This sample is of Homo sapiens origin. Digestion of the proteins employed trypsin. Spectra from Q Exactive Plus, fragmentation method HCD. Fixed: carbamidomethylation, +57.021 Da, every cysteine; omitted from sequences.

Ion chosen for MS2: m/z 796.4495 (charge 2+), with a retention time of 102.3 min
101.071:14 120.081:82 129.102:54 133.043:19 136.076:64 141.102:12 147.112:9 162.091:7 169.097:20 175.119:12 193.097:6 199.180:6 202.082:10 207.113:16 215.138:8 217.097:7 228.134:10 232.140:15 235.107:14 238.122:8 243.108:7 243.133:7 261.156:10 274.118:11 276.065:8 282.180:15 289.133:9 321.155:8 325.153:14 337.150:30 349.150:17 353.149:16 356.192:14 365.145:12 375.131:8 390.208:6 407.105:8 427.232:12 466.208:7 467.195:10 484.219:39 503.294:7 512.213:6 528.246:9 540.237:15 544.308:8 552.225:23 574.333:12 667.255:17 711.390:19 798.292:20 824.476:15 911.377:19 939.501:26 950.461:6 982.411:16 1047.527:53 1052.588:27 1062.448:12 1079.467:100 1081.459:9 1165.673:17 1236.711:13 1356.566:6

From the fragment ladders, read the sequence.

The precursor appears at m/z 796.4495 with charge 2+; its neutral mass is 1590.884 Da.

y ions, from the C-terminus, starting at water plus a proton (19.018):
y1 175.119: +156.101 = R
y(n) 390.208: +215.089 = possibly N + T, or Q + S
y(n) 503.294: +113.086 = L/I
y(n) 574.333: +71.039 = A
y(n) 711.390: +137.057 = H
y(n) 824.476: +113.086 = L/I
y(n) 939.501: +115.025 = D
y(n) 1052.588: +113.087 = L/I
y(n) 1165.673: +113.085 = L/I
y(n) 1236.711: +71.038 = A
Mass difference, last y ion to MH+: 355.18 = a gap, not read here

b series, reading in from the N-terminus, initial value a proton (1.007):
b2 228.134: +227.127 = possibly A + R, or L/I + N, or Q + V
b3 356.192: +128.058 = Q
b4 427.232: +71.040 = A

Putting the steps together: [gap 227.127]QALLDLHAL[gap 215.089]R. This is not a full sequence. I and L are not distinguished.

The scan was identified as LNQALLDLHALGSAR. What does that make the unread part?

227.127 Da is LN, whose residues add up to 227.127.
215.089 Da is GSA, whose residues add up to 215.091.
The whole peptide comes to 1590.884 Da, against 1590.884 measured.

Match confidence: secure
Identified fragments: {"y_1 +R": 175.119, "y_4 +GSA": 390.208, "y_5 +L": 503.294, "y_6 +A": 574.333, "y_7 +H": 711.390, "y_8 +L": 824.476, "y_9 +D": 939.501, "y_10 +L": 1052.588, "y_11 +L": 1165.673, "y_12 +A": 1236.711, "b_2 +LN": 228.134, "b_3 +Q": 356.192, "b_4 +A": 427.232, "Imm-Q": 101.071}
Further peaks fit a co-eluting peptide: FSGGYPALMDCMNK, charge 2, m/z 795.84; its peaks: y_1 147.112, b_2 235.107, y_2 261.156, b_4 349.150, b_5 512.213, y_4 552.225, y_5 667.255, y_6 798.292, y_7 911.377, y_8 982.411, y_9 1079.467, y_12 1356.566